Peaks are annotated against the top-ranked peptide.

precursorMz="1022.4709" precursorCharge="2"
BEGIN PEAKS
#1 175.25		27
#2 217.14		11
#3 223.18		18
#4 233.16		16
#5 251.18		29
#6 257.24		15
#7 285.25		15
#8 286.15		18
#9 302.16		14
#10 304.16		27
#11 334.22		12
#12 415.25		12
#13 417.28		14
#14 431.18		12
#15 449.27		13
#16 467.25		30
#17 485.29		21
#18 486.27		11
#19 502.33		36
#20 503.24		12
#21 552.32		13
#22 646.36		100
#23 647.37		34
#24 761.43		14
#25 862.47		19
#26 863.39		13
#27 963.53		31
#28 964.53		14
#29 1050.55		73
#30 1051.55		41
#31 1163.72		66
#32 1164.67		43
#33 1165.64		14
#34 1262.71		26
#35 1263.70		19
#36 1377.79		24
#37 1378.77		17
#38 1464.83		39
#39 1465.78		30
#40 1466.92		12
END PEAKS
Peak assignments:
- y1, 175.25
- y2, 304.16
- y4, 502.33
- y6, 646.36
- y7, 761.43
- y8, 862.47
- y9, 963.53
- y10, 1050.55
- y11, 1163.72
- y12, 1262.71
- y13, 1377.79
- y14, 1464.83
- b2, 251.18
- b4, 467.25
- y2-18, 286.15
- y4-17, 485.29
- b2-18, 233.16
- b3-18, 334.22
- b4-18, 449.27
- a2, 223.18
- a5, 552.32
- y4 13C, 503.24
- y6 13C, 647.37
- y9 13C, 964.53
- y10 13C, 1051.55
- y11 13C, 1164.67
- y12 13C, 1263.70
- y13 13C, 1378.77
- y14 13C, 1465.78
Putative IDs: {"YSTDLSDVLSTTN[Deamidated]GSPTER": "95%"}
Modified residues: deamidation on N13
Chemical formula: C84H134N22O37
Explained intensity: 86%
Bond coverage: 14 of 18
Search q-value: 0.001
Protein: Uncharacterized protein LOC724160 isoform X1 (724160, A0A7M7FXS7)
Location: 406-424
Measured neutral mass: 2042.927 Da
Residues the ladder does not order: Y1-S2, T3-D4, G14-S15, P16-T17

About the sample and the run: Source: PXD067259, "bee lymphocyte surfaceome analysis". The sample derives from Apis mellifera. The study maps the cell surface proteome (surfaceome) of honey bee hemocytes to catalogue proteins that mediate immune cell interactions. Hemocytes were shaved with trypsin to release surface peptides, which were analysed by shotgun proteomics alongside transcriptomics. Experimental condition: material: hemocytes; extract: cell-surface tryptic shaving peptides. Cleaved with trypsin. MS/MS on Orbitrap Exploris 240, fragmentation by HCD. MS2 resolution: low (0.5 m/z tolerance).